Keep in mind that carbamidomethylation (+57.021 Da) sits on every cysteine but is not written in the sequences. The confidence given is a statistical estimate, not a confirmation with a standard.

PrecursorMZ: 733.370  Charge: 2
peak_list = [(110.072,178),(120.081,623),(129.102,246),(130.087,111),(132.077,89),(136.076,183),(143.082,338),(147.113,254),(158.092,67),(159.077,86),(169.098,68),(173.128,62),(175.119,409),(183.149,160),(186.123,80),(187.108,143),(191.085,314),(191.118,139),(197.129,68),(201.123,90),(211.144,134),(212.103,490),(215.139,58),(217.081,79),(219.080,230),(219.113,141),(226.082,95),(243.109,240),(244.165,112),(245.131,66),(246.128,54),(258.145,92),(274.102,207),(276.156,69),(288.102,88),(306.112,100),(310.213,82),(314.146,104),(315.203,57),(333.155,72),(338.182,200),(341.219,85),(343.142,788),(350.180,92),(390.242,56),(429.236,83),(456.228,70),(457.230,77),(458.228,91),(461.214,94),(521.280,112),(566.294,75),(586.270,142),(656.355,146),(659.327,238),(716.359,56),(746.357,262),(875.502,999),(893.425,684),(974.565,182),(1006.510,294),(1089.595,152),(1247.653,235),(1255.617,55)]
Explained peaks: y1 +R = 175.12, y2 +Y = 338.18, y4 +VE = 566.29, y7 +PLV = 875.50, y8 +V = 974.57, y9 +D = 1089.60, y11 +SA = 1247.65, b2 +SM = 219.08, b3 +S = 306.11, y1-NH3 = 158.09, b3-H2O = 288.10, a2 = 191.09, internal SAD = 274.10, internal VPL = 310.21, immonium Y = 136.08
Plausible peptides:
1. SMSADVPLVVEYR (confidence 0.99)
Monoisotopic mass: 1464.7283 Da | Precursor neutral mass: 1464.725 Da | Termini: one end was not made by the enzyme

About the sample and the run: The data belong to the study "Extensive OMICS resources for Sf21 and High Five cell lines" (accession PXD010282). Species in the dataset: Spodoptera frugiperda and Trichoplusia ni. Sample details: strain: Sf21; material: cells; extract: tryptic peptides, high pH reversed-phase prefractionated; method: MaxQuant Andromeda peak list, HCD FTMS. Digestion protease: trypsin. Fragment m/z values are singly charged equivalents where a charge could be assigned, and as recorded otherwise.